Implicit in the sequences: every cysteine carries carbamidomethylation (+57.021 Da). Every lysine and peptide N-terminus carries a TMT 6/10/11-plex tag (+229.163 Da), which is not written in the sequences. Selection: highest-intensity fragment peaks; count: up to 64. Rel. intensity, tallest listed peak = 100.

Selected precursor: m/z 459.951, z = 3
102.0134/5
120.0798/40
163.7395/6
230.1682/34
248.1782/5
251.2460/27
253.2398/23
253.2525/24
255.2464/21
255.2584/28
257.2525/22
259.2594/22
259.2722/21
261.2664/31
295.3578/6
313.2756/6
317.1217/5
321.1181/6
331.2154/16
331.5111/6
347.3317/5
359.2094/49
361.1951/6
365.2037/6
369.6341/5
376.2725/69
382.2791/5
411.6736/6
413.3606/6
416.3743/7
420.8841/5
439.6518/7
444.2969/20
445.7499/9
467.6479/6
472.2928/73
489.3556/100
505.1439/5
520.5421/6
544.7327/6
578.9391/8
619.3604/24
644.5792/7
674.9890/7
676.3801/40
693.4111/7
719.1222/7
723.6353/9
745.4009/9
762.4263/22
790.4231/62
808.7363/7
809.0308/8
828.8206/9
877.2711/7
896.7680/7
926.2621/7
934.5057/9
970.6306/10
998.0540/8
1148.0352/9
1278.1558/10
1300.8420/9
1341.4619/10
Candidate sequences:
1. EIFGNVLK - 99%
Matched intensity: 52%; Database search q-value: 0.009
Annotation: 120.0798 Imm-F, 230.1682 whole tag, 331.2154 a(1), 359.2094 b(1), 376.2725 y(1), 444.2969 a(2), 472.2928 b(2), 489.3556 y(2), 619.3604 b(3), 676.3801 b(4), 762.4263 a(5), 790.4231 b(5)

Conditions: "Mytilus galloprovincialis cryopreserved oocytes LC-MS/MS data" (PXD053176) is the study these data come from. The sample analysed here came from Mytilus galloprovincialis. Sample conditions: material: oocytes; multiplexed conditions: seawater control, DMSO 1.5 M, ethylene glycol 1.5 M, each cryoprotectant with flash freezing or monitored slow freezing; fraction: 7. Proteins were proteolysed with trypsin. The instrument was LTQ Orbitrap Elite.